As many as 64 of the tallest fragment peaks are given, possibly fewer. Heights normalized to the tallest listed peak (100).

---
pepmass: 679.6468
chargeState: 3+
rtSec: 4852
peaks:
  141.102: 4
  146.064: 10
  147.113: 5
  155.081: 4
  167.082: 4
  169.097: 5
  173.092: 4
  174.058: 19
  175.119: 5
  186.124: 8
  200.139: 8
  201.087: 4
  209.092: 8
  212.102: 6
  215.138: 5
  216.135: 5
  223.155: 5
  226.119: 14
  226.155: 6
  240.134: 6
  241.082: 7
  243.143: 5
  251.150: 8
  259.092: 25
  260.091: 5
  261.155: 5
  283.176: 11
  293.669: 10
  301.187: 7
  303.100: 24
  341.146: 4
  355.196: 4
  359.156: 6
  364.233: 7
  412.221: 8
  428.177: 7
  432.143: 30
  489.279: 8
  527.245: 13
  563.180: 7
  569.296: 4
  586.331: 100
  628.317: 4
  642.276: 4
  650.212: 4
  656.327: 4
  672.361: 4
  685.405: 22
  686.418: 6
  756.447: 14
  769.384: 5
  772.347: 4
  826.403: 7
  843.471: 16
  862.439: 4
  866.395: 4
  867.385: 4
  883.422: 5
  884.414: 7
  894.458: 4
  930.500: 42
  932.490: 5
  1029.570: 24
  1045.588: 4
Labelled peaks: y(1) (175.12), y(5) (489.28), y(6) (586.33), y(6)++ (293.67), y(7) (685.41), y(9) (843.47), y(10) (930.50), y(11) (1029.57), b(1) (174.06), b(2) (303.10), b(3) (432.14), b(4) (563.18), b(5) (650.21), a(1) (146.06), int. PA-CO (141.10), int. AT-H2O (155.08), int. PA (169.10), int. AT (173.09), int. PAA (240.13), int. EE-H2O (241.08), int. EE (259.09), int. SAVP (355.20), int. GDSV (359.16), int. PAAAT (412.22)
Hits:
#1 (+42.01)-MEEMSGDSVVSSAVPAAATR (99%)
Molecular formula: C82H137N23O33S2
Theoretical neutral mass: 2035.9191 Da
Precursor mass error: -0.2 ppm
Intensity explained: 62%
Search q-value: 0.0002
Protein match: BTB/POZ domain-containing adapter for CUL3-mediated RhoA degradation protein 3 (Kctd10, Q922M3)
Position in protein: 1-20
Taxon: Mus musculus
Precursor neutral mass: 2035.919 Da
Order not fixed by the main ion series: G6-V9, S12-A13, A16-T19

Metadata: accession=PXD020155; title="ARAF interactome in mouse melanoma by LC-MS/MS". Biological source: Mus musculus. Recorded for this sample: strain: NRAS-mutated mouse melanoma cells; material: cultured melanoma cells; medium: HAM F-12 with 10% fetal bovine serum; extract: anti-ARAF immunoprecipitation, on-bead tryptic digest. The digesting enzyme was trypsin. The mass spectrometer used was Q Exactive HF-X, with HCD as the fragmentation method.